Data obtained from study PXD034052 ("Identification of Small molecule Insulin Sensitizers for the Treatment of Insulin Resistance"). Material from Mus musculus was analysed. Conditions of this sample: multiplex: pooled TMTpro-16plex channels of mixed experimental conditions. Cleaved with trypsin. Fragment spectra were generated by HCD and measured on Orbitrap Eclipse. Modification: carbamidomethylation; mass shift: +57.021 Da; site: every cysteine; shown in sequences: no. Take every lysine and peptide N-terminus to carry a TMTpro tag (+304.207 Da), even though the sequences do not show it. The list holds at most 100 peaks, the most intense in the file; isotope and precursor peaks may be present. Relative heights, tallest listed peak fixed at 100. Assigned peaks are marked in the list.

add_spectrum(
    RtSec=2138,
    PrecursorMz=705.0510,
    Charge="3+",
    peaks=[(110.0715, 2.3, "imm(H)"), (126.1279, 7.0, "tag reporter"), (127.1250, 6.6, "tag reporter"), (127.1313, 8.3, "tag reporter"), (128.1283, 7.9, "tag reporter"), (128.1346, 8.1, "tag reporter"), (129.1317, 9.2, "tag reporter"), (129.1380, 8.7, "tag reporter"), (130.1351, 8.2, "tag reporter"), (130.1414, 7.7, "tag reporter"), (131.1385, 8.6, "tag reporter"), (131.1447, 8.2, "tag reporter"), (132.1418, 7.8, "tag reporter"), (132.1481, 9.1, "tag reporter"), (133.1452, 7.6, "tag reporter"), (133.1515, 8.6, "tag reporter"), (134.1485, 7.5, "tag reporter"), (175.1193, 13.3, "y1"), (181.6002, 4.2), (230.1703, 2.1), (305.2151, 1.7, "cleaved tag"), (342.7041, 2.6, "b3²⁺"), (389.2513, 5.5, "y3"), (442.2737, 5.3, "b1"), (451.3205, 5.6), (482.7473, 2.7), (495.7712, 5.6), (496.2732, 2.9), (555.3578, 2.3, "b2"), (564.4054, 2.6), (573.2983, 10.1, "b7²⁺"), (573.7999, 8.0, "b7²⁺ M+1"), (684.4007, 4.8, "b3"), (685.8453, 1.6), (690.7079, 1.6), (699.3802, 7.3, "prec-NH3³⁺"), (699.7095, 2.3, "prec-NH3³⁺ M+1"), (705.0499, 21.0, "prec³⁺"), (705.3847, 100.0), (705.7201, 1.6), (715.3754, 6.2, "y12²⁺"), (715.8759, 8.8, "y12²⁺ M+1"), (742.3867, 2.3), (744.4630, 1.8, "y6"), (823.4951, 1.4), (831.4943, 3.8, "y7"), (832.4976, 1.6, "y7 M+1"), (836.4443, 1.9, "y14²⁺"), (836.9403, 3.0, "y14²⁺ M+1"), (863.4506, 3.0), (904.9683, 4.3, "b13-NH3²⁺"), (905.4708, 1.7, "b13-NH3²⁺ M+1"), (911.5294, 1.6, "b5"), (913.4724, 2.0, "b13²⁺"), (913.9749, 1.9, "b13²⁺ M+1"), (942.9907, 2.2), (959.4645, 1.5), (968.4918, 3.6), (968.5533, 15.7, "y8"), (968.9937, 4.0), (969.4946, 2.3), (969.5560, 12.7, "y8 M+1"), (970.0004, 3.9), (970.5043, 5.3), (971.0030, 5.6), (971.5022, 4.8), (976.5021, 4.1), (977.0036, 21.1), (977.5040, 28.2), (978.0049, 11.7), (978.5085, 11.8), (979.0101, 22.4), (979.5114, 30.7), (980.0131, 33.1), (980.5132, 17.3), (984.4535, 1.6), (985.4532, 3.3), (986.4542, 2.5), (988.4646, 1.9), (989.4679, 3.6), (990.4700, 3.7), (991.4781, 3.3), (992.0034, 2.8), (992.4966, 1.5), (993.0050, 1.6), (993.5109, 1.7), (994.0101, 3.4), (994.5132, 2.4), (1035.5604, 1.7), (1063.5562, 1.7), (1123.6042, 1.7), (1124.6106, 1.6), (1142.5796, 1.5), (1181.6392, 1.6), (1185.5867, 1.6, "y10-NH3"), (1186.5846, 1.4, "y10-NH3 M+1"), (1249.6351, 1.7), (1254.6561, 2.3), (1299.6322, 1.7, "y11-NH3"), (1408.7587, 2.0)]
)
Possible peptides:
- HLEINPDHSIIETLR and a sodium ion in place of a proton (+21.982 Da), position not fixed by the fragments (90%)